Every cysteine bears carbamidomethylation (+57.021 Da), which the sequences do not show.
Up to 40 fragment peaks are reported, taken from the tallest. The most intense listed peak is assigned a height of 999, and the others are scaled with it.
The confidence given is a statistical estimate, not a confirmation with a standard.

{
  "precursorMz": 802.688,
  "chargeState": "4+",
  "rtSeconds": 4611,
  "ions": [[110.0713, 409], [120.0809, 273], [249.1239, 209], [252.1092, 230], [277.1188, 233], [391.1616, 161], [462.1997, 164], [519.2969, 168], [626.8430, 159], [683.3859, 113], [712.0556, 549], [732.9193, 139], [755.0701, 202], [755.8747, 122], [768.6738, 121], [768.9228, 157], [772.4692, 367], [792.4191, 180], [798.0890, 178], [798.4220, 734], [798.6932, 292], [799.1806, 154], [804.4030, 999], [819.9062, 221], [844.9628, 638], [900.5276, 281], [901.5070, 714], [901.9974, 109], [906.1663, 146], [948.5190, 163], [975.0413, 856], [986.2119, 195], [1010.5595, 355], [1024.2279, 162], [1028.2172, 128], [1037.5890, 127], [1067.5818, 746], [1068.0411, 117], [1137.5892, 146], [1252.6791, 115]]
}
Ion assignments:
948.5190 → y24+++
986.2119 → y25+++
1024.2279 → y26+++
252.1092 → b2+
900.5276 → b8-H2O+
798.4220 → prec-NH3++++
110.0713 → imm H
120.0809 → imm F
Sequence: HNIQALLKDSIVQLCTTRPERPMAFLR - 0.60
Neutral mass: 3206.723 Da

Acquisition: The analysed material came from Mus musculus. Recorded for this sample: material: primary myoblasts; genotype: floxed control (Tnf flox); time: 2 days differentiation; extract: cytoplasmic protein fraction. The proteins were cleaved with trypsin. Precursors were fragmented using HCD; instrument: Orbitrap Exploris 480.